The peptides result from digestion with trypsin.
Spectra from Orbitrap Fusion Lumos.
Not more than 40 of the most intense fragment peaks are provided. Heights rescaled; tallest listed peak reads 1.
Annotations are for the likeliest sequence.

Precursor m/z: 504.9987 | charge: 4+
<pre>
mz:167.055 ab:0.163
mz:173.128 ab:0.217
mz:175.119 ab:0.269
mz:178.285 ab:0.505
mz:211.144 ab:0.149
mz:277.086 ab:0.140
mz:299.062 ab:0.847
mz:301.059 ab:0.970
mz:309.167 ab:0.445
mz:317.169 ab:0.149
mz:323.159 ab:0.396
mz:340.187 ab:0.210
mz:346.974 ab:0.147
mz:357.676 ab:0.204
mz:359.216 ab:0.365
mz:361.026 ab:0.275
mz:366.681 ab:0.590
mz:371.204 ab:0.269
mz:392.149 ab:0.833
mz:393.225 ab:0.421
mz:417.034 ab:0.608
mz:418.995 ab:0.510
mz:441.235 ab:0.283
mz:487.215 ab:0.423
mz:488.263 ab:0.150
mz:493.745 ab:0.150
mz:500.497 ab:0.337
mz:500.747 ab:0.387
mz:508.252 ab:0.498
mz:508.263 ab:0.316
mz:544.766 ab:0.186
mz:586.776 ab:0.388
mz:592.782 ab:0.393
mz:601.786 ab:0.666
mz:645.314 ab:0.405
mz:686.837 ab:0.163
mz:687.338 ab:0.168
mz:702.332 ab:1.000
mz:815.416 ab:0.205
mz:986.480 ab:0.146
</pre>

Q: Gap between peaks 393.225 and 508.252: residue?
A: The gap equals 115.027 and corresponds to aspartate (D), which has a residue mass of 115.027.

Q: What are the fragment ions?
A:
* 175.119 = y1 +R
* 393.225 = y3 +AF
* 508.252 = y4 +D
* 702.332 = y6 +GH
* 815.416 = y7 +I
* 986.480 = y9 +GN
* 493.745 = y9(2+)
* 586.776 = y11(2+) +GE
* 371.204 = b3 +VDR
* 508.263 = b4 +H
* 366.681 = b6(2+) +HS
* 544.766 = b10(2+)
* 601.786 = b11(2+) +N
* 686.837 = b13(2+) +IG
* 357.676 = b6-18(2+)
* 592.782 = b11-18(2+)
* 500.497 = p-18(4+)
* 500.747 = p-17(4+)
* 687.338 = b13(2+) M+1

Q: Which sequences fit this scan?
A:
1. VDRHHSLGEGNIGHDAFR [99%]

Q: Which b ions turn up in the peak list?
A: b3, b4, b6, b10, b11 and b13.

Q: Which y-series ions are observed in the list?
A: y1, y3, y4, y6, y7, y9 and y11.

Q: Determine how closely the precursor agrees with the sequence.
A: Using the theoretical m/z of 504.9991, one obtains an error of -0.9 ppm.